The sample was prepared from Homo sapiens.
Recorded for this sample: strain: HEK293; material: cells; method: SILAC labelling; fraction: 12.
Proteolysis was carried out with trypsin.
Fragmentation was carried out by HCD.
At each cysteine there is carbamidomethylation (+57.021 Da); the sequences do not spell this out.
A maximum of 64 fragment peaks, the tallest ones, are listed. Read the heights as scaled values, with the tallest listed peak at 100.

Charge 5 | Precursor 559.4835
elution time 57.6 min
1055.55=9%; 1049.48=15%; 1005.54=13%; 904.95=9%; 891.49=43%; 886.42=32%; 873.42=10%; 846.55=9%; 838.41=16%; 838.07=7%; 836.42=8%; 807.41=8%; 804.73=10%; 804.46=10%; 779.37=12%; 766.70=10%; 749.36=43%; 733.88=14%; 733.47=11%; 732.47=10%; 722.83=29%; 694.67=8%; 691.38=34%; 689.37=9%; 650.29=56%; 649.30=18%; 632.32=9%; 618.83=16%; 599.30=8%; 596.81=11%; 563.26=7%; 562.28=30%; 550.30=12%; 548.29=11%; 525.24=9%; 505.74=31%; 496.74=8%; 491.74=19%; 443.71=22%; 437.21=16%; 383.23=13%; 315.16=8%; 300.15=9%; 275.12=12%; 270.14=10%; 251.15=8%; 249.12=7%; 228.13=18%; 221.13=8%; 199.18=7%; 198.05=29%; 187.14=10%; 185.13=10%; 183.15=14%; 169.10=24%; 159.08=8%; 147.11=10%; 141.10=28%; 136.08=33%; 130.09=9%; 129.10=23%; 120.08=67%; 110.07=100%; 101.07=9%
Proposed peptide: LPATLTDHHHLLFTFYHVSCQQK
Match probability: 0.99
Alternative assignments: nothing close
Modifications: only the fixed ones
Formula: C128H189N35O34S
Error: -1.6 ppm
Backbone bonds with an ion: 14 of 22
Source protein: Dedicator of cytokinesis protein 7 (DOCK7, Q96N67)
Species: Homo sapiens
Measured neutral mass: 2792.381 Da
Order not fixed by the main ion series: L1-A3, T6-D7, T14-F15, C20-Q22
Peak annotations: 147.11 (y1) | 563.26 (y4) | 650.29 (y5) | 749.36 (y6) | 886.42 (y7) | 443.71 (y7++) | 1049.48 (y8) | 525.24 (y8++) | 649.30 (y10++) | 722.83 (y11++) | 779.37 (y12++) | 694.67 (y16+++) | 766.70 (y18+++) | 838.07 (y20+++) | 383.23 (b4) | 562.28 (b10++) | 618.83 (b11++) | 129.10 (y1-H2O) | 130.09 (y1-NH3) | 183.15 (a2) | 141.10 (int(PA-CO)) | 169.10 (int(PA)) | 221.13 (int(FT-CO)) | 249.12 (int(FT)) | 251.15 (int(HL)) | 270.14 (int(PAT)) | 275.12 (int(HH)) | 599.30 (int(PATLTD)) | 101.07 (imm Q) | 110.07 (imm H) | 120.08 (imm F) | 136.08 (imm Y) | 838.41 (y20+++ isotope)